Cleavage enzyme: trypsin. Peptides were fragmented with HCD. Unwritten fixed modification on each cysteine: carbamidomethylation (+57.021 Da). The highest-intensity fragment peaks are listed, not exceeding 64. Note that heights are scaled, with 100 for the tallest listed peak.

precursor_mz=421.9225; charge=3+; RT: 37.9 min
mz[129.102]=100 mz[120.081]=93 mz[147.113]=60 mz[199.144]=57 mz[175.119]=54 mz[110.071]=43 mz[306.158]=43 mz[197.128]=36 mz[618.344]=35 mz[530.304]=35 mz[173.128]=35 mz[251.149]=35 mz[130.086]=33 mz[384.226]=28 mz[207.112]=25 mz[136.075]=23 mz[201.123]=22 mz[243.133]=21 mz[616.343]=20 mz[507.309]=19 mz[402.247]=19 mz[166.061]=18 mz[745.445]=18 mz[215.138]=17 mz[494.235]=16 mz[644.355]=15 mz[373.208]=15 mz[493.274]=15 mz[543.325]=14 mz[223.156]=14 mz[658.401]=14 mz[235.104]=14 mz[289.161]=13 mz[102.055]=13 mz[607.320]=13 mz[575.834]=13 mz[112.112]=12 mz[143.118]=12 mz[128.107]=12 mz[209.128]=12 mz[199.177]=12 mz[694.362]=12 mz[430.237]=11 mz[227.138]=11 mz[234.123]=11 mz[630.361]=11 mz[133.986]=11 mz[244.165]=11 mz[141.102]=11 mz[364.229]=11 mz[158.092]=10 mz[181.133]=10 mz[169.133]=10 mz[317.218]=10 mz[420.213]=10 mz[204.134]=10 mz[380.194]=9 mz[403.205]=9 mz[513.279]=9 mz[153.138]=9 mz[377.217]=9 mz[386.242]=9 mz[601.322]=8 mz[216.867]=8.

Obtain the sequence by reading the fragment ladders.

The uncharged mass of the precursor at m/z 421.9225 (3+) is 1262.746 Da.

y ladder (C-terminus first), start = water + proton (19.018):
y1 175.119: +156.101 = R
y2 289.161: +114.042 = N
y3 402.247: +113.086 = L/I
y4 530.304: +128.057 = Q
y5 658.401: +128.097 = K
Mass difference, last y ion to MH+: 605.35 = a gap (residues unknown)

Start at 1.007 (a proton) and follow the b series from the N-terminus:
b2 251.149: +250.142 = possibly H + L/I
b3 364.229: +113.080 = L/I
b4 493.274: +129.045 = E

Across the two ladders, b 493.274 to the complement of y 658.401: 113.09 = L/I

Sequence with mass gaps: [250.142]LELKQLNR. Each L may be isoleucine.

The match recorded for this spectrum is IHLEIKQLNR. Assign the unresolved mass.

The gap of 250.142 is IH, calculated 250.143.
Peptide mass: 1262.746 Da (calculated).

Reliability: 0.99
Fragment matches: [(175.119, "y1"), (289.161, "y2"), (402.247, "y3"), (530.304, "y4"), (658.401, "y5"), (386.242, "y6^2+"), (507.309, "y8^2+"), (575.834, "y9^2+"), (384.226, "y9^3+"), (251.149, "b2"), (364.229, "b3"), (493.274, "b4"), (158.092, "y1-17"), (513.279, "y4-17"), (223.156, "a2"), (380.194, "int HLE"), (102.055, "Imm-E"), (110.071, "Imm-H")]